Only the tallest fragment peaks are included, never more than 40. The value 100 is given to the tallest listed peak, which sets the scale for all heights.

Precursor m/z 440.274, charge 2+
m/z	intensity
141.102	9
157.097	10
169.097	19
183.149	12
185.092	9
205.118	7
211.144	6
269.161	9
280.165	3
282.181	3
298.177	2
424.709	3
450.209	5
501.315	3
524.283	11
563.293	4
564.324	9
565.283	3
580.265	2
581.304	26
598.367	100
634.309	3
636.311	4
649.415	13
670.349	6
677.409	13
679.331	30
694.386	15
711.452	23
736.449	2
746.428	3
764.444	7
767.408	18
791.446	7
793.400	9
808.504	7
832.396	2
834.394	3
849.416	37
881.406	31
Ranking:
#1 APLPARAAL (99%)
Theoretical neutral mass: 878.5338 Da; Share of listed intensity explained: 39%; Bonds covered: 5 of 8; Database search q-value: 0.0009; Taxon: Homo sapiens; Order not shown by the fragments: A5-A7, A8-L9
Fragment annotation:
141.102	9	a2
157.097	10	unknown
169.097	19	b2
183.149	12	unknown
185.092	9	unknown
205.118	7	unknown
211.144	6	unknown
269.161	9	unknown
280.165	3	unknown
282.181	3	b3
298.177	2	unknown
424.709	3	unknown
450.209	5	unknown
501.315	3	y5
524.283	11	unknown
563.293	4	unknown
564.324	9	unknown
565.283	3	unknown
580.265	2	unknown
581.304	26	unknown
598.367	100	y6
634.309	3	unknown
636.311	4	unknown
649.415	13	a7
670.349	6	unknown
677.409	13	b7
679.331	30	unknown
694.386	15	unknown
711.452	23	y7
736.449	2	unknown
746.428	3	unknown
764.444	7	unknown
767.408	18	unknown
791.446	7	unknown
793.400	9	unknown
808.504	7	y8
832.396	2	unknown
834.394	3	unknown
849.416	37	unknown
881.406	31	unknown

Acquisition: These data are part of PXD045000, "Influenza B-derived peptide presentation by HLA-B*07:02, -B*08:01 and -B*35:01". The sample was sourced from Homo sapiens. Conditions of this sample: strain: C1R.B*07:02; material: B-lymphoblastoid cells; genotype: transfected with HLA-B*07:02; treatment: uninfected; extract: HLA class I peptides immunopurified with W6/32 antibody; fraction: pool 4. No protease was used to prepare these peptides. The instrument was Q Exactive.